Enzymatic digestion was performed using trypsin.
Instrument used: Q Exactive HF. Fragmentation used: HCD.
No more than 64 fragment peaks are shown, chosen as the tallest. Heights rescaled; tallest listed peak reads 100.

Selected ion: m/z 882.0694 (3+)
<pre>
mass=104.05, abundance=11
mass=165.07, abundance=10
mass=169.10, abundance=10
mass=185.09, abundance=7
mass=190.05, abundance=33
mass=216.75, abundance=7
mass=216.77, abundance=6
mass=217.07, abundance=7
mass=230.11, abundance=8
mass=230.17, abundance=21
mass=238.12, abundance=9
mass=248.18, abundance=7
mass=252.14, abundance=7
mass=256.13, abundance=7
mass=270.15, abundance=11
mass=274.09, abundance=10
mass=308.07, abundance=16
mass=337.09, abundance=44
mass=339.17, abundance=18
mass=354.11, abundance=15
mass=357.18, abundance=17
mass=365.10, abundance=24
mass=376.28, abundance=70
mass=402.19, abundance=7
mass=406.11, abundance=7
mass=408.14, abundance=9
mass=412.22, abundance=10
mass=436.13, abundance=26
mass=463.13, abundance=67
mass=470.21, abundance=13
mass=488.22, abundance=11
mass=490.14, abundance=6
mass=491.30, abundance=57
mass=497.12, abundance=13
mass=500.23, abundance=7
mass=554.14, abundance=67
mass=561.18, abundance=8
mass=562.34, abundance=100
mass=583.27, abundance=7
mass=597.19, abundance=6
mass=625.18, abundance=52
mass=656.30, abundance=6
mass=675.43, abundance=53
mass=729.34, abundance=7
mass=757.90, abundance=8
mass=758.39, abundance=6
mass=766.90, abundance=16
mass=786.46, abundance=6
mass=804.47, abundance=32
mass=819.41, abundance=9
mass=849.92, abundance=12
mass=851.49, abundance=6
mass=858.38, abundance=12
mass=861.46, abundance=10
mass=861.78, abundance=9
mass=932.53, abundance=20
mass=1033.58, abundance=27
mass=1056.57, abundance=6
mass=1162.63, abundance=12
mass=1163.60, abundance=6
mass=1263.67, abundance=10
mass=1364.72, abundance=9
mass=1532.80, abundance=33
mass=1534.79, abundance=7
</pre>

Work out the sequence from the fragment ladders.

Precursor m/z 882.0694, charge 3+, neutral mass 2643.186 Da.

y series read C-terminus first; origin at water plus a proton (19.018):
y1 376.28: +357.26 = K(+229.16)
y2 491.30: +115.02 = D
y3 562.34: +71.04 = A
y4 675.43: +113.09 = L/I
y5 804.47: +129.04 = E
y6 932.53: +128.06 = Q
y7 1033.58: +101.05 = T
y8 1162.63: +129.05 = E
y9 1263.67: +101.04 = T
y10 1364.72: +101.05 = T
y12 1532.80: +168.08 = a gap consistent with A + P
The gap from the last y ion to the whole peptide (MH+) is 1111.39, which corresponds to a gap, left open

b series, reading in from the N-terminus, initial value a proton (1.007):
b1 190.05: +189.04 = M(+15.99) with the terminal +42.01
b2 337.09: +147.04 = M(+15.99)
b3 497.12: +160.03 = C(+57.02)
b4 554.14: +57.02 = G
b5 625.18: +71.04 = A

Between the cleavages of b 625.18 and y 1532.80, by the precursor mass: 487.22 = a gap, left open

From these steps alone: [Acetyl]-M[Oxidation]M[Oxidation]C[Carbamidomethyl]GA[gap 487.22][gap 168.08]TTETQELADK[TMT6plex]. L stands for leucine or isoleucine, which have the same mass.

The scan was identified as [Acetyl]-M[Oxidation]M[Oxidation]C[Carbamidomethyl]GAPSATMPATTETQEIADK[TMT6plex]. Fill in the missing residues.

PSATM accounts for the 487.22 gap (calc. 487.210).
PA accounts for the 168.08 gap (calc. 168.090).
Its calculated mass is 2643.174 Da, and the precursor gives 2643.186.

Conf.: 99%
Labelled peaks:
mz,ion
104.05,immonium M
169.10,int(AP)
185.09,int(PS)
190.05,b1
230.11,int(TQ)
230.17,whole tag
238.12,int(APS-H2O)
252.14,int(PAT-H2O)
256.13,int(APS)
270.15,int(PAT)
308.07,int(M[Oxidation]C[Carbamidomethyl])
337.09,b2
357.18,int(PSAT)
365.10,int(M[Oxidation]C[Carbamidomethyl]G)
376.28,y1
436.13,int(M[Oxidation]C[Carbamidomethyl]GA)
488.22,int(PSATM)
490.14,b4-CH4SO
491.30,y2
497.12,b3
500.23,int(PATTE)
554.14,b4
561.18,b5-CH4SO
562.34,y3
597.19,a5
625.18,b5
675.43,y4
757.90,y12-H2O^2
758.39,y12-NH3^2
766.90,y12^2
786.46,y5-H2O
804.47,y5
932.53,y6
1033.58,y7
1162.63,y8
1263.67,y9
1364.72,y10
1532.80,y12